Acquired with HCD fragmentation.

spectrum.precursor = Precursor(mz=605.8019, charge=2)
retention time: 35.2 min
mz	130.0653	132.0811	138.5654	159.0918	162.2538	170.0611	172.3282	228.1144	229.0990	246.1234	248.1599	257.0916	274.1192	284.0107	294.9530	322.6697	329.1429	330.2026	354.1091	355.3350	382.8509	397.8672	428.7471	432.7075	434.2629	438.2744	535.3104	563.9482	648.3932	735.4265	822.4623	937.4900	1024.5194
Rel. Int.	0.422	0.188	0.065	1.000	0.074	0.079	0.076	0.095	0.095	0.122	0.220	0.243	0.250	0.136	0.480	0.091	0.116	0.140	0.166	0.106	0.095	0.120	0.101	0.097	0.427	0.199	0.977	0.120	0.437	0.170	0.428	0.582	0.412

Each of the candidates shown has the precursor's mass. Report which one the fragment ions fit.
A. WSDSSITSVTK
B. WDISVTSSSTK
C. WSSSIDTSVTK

The peptide is WSDSSITSVTK (A). Counting the matched b and y ions gives 9 for A, 2 for B and 6 for C.

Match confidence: 0.99
Fragment matches:
159.0918: imm(W)
246.1234: a2
248.1599: y2
274.1192: b2
330.2026: y3-NH3
434.2629: y4
535.3104: y5
648.3932: y6
735.4265: y7
822.4623: y8
937.4900: y9
1024.5194: y10